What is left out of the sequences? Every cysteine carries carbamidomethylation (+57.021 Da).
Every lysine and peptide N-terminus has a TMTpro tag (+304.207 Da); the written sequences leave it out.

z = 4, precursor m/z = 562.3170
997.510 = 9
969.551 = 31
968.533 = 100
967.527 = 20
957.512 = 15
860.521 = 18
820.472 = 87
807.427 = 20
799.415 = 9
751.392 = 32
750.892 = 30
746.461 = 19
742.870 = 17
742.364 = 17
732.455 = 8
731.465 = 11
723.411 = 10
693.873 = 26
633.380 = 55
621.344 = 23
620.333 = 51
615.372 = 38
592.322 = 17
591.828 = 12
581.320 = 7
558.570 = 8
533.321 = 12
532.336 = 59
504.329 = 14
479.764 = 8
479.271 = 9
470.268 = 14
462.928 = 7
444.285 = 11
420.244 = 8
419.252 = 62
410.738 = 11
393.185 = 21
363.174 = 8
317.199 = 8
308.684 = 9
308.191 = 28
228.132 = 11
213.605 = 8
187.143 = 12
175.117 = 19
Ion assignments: 175.12 is y1 +R, 444.29 is y4 +GVL, 723.41 is y7 +AAH, 820.47 is y8 +P, 410.74 is y8++, 957.51 is y9 +H, 479.27 is y9++, 591.83 is y11++ +PQ, 620.33 is y12++ +G, 693.87 is y13++ +F, 750.89 is y14++ +N, 807.43 is y15++ +L, 419.25 is b1 +N, 532.34 is b2 +I, 633.38 is b3 +T, 746.46 is b4 +L, 860.52 is b5 +N, 742.36 is y14-NH3++, 615.37 is b3-H2O, 228.13 is internal-LN, 363.17 is internal-PQH, 742.87 is y14-NH3++ 13C, 751.39 is y14++ 13C
Best match: NITLNFGPQHPAAHGVLR
Est. probability: 60%
Also possible: NLTLNFGPQHPAAHGVLR - 25%
The sequence fits with Ile and with Leu.
Measured neutral mass: 2245.239 Da

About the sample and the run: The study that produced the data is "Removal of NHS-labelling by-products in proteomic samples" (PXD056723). The study's record names Homo sapiens and Bos taurus. Sample conditions: strain: Expi293; material: cell line tryptic peptides; treatment: Tris quench. Protein cleavage by trypsin. The peptide ions were fragmented by HCD; the mass spectrometer was Orbitrap Ascend.